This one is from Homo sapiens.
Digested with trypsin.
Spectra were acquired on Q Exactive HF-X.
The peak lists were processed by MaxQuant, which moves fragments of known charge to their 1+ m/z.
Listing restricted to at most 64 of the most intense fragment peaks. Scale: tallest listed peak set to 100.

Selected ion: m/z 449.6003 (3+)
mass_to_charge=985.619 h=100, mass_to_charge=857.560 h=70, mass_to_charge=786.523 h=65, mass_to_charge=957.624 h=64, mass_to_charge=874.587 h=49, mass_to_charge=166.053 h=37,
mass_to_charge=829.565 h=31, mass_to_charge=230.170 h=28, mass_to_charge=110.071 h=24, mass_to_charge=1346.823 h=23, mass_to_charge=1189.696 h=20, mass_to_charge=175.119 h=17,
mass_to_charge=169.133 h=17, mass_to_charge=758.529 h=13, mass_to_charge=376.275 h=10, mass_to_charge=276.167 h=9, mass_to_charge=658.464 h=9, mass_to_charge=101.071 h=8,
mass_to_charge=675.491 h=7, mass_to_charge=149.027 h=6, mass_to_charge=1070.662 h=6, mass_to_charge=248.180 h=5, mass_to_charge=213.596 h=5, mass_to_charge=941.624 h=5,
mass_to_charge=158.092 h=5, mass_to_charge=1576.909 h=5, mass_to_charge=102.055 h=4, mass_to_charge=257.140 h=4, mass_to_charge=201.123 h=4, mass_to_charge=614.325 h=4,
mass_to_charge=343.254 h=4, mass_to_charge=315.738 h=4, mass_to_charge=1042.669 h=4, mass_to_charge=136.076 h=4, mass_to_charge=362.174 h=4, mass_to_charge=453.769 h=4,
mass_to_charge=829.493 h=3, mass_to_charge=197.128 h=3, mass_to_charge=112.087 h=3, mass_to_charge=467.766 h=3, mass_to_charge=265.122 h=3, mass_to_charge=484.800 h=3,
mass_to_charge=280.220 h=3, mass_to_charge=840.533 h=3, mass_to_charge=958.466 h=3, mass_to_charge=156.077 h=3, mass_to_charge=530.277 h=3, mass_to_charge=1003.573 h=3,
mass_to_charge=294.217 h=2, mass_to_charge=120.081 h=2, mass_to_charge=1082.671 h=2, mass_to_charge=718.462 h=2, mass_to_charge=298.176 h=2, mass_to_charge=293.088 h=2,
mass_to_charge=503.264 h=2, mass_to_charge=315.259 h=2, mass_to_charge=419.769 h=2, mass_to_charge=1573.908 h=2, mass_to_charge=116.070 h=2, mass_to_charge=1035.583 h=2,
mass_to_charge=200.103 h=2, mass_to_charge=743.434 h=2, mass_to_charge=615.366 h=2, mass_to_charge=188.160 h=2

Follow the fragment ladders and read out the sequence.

With a charge of 3+, the precursor at m/z 449.6003 amounts to 1345.779 Da as a neutral molecule.

Beginning at water plus a proton (19.018), read the y ions from the C-terminus:
y1 166.053: +147.035 = M(+15.99)
y2 265.122: +99.069 = V
y3 362.174: +97.052 = P
Mass difference, last y ion to MH+: 984.61 = an unassigned stretch

Reading the b ions from the N-terminus, with a proton (1.007) as the start:
b2 658.464: +657.457 = possibly A + K(+229.16), after taking off the terminal +229.16 (order not shown)
b3 786.523: +128.059 = Q
b4 857.560: +71.037 = A
b5 985.619: +128.059 = Q
b6 1082.671: +97.052 = P
Gap between the last b ion and the whole peptide (MH+, less water): 246.10 = possibly M(+15.99) + V (order not shown)

What the steps support is <gap 657.457>QAQPVM(+15.99); they leave the rest open.

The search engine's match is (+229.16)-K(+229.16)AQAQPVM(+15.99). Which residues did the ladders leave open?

Gap 657.457 -> (+229.16)-K(+229.16)A (657.458)
The peptide's calculated mass is 1345.779 Da.

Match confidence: almost certain
Peak assignments: imm Q (101.071), y1-CH4SO (102.055), y1 (166.053), int PV-CO (169.133), int PV (197.128), int AQ (200.103), y2-CH4SO (201.123), intact tag (230.170), y2 (265.122), b1(2+) (294.217), y3-CH4SO (298.176), y3 (362.174), b5-NH3(2+) (484.800), b2 (658.464), a3 (758.529), b3 (786.523), a4 (829.565), b4-NH3 (840.533), b4 (857.560), a5 (957.624), b5 (985.619), b6 (1082.671)